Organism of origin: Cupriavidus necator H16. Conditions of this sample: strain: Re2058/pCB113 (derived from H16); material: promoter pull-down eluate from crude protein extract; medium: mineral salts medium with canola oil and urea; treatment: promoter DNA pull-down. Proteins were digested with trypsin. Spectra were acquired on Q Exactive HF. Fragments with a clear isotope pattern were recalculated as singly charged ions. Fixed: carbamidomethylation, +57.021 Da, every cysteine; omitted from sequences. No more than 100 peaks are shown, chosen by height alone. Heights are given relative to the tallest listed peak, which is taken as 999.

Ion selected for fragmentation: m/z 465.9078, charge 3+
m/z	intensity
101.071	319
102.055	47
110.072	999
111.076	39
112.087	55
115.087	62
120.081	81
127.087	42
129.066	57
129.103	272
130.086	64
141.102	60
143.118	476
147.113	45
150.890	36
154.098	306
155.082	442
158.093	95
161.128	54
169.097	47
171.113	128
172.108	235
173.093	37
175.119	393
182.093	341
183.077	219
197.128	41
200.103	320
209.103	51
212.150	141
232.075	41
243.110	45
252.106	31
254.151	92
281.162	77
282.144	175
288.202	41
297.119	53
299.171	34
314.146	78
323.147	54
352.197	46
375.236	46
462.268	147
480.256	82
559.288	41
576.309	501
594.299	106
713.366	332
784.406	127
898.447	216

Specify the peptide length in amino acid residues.
Length: 13 residues.

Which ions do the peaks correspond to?
y1 +R: 175.119
y2 +L: 288.202
y3 +S: 375.236
y4 +S: 462.268
y5 +N: 576.309
y6 +H: 713.366
y7 +A: 784.406
y8 +N: 898.447
b2 +QA: 200.103
b3 +V: 299.171
y1-NH3: 158.093
y5-NH3: 559.288
b2-H2O: 182.093
b2-NH3: 183.077
b3-H2O: 281.162
b3-NH3: 282.144
b4-H2O: 352.197
b5-H2O: 480.256
b6-H2O: 594.299
a1: 101.071
a2: 172.108
int. AV-CO: 143.118
int. AV: 171.113
int. AH: 209.103
int. QN: 243.110
int. AQN: 314.146
int. NAH: 323.147
H immonium: 110.072
R-NH3 immonium: 112.087
H immonium M+1: 111.076

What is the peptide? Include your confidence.
QAVAQNAHNSSLR (near certain)

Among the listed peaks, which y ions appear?
y1, y2, y3, y4, y5, y6, y7 and y8.